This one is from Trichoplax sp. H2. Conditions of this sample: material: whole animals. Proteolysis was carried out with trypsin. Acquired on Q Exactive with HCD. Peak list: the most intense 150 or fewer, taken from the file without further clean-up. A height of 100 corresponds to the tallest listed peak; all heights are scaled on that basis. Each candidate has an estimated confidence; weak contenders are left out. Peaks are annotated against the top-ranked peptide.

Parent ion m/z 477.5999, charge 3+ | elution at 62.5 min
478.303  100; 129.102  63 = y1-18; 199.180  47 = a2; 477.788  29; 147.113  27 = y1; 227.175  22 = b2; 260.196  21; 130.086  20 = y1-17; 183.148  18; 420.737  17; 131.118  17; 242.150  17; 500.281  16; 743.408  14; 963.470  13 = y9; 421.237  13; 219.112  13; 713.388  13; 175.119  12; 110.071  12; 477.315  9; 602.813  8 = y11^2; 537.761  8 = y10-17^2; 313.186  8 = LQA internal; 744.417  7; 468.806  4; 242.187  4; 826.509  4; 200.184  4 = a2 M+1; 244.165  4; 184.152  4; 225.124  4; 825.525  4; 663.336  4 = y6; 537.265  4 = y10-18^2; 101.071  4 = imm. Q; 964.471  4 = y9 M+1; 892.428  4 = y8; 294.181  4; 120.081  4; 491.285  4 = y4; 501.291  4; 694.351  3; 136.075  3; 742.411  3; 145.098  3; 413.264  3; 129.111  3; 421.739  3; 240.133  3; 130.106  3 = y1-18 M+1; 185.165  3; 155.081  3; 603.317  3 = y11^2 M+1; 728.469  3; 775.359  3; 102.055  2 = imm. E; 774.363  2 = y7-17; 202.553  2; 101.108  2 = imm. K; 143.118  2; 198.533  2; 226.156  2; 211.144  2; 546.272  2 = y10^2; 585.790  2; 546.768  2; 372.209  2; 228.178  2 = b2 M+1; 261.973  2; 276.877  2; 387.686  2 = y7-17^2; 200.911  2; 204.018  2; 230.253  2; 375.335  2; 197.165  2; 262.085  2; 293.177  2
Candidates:
  IILQATQGDSKEK | 99%
Mods: none | Share of listed intensity explained: 37% | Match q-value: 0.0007 | Measured neutral mass: 1429.778 Da